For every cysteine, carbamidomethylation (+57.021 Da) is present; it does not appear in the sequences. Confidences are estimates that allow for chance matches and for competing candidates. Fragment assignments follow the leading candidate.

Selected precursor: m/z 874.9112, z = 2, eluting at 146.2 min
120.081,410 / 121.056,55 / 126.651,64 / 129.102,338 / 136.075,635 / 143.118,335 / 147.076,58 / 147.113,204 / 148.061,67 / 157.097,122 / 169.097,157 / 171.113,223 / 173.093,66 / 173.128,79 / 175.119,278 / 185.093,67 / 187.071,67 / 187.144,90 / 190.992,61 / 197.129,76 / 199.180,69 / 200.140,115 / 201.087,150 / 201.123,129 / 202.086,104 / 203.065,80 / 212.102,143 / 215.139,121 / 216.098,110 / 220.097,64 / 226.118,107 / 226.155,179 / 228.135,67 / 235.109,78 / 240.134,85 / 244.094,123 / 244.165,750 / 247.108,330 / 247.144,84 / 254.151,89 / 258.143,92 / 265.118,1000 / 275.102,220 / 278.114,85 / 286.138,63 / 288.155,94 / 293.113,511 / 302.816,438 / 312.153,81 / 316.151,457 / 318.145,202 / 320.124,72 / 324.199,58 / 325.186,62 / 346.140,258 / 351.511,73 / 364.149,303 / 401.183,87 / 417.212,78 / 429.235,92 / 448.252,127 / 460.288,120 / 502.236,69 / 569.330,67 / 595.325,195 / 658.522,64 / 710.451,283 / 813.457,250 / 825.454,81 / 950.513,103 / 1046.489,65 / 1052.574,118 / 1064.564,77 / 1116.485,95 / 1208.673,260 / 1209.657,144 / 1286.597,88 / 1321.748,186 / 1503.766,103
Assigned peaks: 147.113 [y(1)]; 244.165 [y(2)]; 448.252 [y(4)]; 595.325 [y(5)]; 1116.485 [y(9)]; 1286.597 [y(11)]; 293.113 [b(2)]; 364.149 [b(3)]; 129.102 [y(1)-H2O]; 226.155 [y(2)-H2O]; 275.102 [b(2)-H2O]; 346.140 [b(3)-H2O]; 502.236 [b(5)-H2O]; 265.118 [a(2)]; 228.135 [AVG internal]; 320.124 [DFG internal]; 120.081 [immonium F]; 136.075 [immonium Y]
Peptide call: EYAVGIENYDFGFPK
Conf.: 99%
PTMs: none
Precursor error: -0.9 ppm
Explained intensity: 42%
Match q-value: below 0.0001
Source protein: ADP compounds hydrolase (nudE, B4F029)
Organism: Proteus mirabilis
Measured neutral mass: 1747.808 Da
Residues the ladder does not order: E1-Y2, G5-I6, E7-D10, G12-F13
Probably mixed in: SDILLGVNIDHIATLR, 2+, precursor 875.50. Ions: 175.119 [y(1)]; 203.065 [b(2)]; 316.151 [b(3)]; 429.235 [b(4)]; 460.288 [y(4)]; 825.454 [y(7)]; 1208.673 [y(11)]; 1321.748 [y(12)]

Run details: The study covers Candida albicans and Proteus mirabilis HI4320. Conditions of this sample: strain: HI4320; medium: KBM cell culture medium; treatment: none (unconditioned medium); time: 5 h. enzyme=trypsin. The measurements were made on Q Exactive HF.